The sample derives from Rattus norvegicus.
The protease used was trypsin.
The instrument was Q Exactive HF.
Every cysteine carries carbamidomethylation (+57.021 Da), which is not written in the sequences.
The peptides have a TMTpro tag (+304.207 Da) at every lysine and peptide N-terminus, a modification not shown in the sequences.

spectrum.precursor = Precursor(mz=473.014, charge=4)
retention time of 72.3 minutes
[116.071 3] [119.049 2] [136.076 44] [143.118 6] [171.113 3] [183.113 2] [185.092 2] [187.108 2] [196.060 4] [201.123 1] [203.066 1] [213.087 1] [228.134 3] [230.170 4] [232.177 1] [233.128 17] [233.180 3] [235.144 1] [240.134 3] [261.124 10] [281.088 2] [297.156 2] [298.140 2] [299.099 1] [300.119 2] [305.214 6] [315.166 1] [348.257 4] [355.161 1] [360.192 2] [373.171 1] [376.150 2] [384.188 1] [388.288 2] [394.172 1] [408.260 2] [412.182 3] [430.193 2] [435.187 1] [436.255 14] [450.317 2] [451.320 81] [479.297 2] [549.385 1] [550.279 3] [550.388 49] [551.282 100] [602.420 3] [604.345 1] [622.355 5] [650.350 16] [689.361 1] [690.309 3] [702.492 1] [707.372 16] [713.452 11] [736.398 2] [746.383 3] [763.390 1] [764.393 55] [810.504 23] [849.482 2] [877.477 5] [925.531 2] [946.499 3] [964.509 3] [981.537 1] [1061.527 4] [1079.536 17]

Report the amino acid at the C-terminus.
Lysine, written K.

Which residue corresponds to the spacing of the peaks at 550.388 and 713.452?
A residue mass of 163.063, that of tyrosine (Y), matches the observed gap of 163.064.

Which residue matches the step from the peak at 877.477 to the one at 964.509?
The gap comes to 87.032. The residue that fits is serine (S), residue mass 87.032.

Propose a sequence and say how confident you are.
MDVGGLSDPYVK
ID confidence: 99%

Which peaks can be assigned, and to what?
451.320 = y1, 550.388 = y2, 713.452 = y3, 810.504 = y4, 925.531 = y5, 436.255 = b1, 551.282 = b2, 650.350 = b3, 707.372 = b4, 764.393 = b5, 877.477 = b6, 964.509 = b7, 1079.536 = b8, 689.361 = b4-H2O, 746.383 = b5-H2O, 946.499 = b7-H2O, 1061.527 = b8-H2O, 408.260 = a1, 622.355 = a3, 736.398 = a5, 849.482 = a6, 143.118 = int. GL-CO, 171.113 = int. GL, 183.113 = int. LS-H2O, 185.092 = int. DP-CO, 201.123 = int. LS, 203.066 = int. SD, 213.087 = int. DP, 228.134 = int. GGL, 233.128 = int. PY-CO, 261.124 = int. PY, 300.119 = int. SDP, 315.166 = int. GGLS, 360.192 = int. PYV, 373.171 = int. GLSD, 376.150 = int. DPY, 136.076 = immonium Y, 305.214 = cleaved tag